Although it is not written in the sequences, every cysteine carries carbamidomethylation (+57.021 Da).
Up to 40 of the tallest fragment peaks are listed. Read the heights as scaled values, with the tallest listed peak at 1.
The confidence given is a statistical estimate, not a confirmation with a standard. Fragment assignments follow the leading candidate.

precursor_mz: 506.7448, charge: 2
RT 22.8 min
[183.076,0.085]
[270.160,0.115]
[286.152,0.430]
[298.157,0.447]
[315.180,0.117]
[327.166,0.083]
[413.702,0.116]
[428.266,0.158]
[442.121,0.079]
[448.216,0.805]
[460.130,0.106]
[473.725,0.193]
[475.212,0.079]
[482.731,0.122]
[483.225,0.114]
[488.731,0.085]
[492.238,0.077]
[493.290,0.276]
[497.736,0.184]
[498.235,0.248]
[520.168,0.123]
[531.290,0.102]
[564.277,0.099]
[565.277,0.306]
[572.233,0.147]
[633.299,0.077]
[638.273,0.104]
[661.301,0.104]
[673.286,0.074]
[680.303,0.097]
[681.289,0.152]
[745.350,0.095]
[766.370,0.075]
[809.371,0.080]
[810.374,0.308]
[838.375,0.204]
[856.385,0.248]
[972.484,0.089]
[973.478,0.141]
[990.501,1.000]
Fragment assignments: 286.15: y2-H2O, 298.16: b2-NH3, 315.18: b2, 413.70: y7(2+), 428.27: b3, 448.22: y4, 497.74: precursor-H2O(2+), 498.24: precursor-NH3(2+), 565.28: b4, 680.30: y6-H2O, 681.29: y6-NH3, 809.37: y7-NH3, 810.37: a7, 838.38: b7
Likeliest peptide: WKIDGSER with a sodium ion in place of a proton (+21.982 Da) (unlocalised) (prob. 90%)
Neutral mass: 1011.475 Da

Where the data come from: The protein sample was treated with trypsin for digestion. Mass spectrometer: Q Exactive. Fragmentation method: HCD.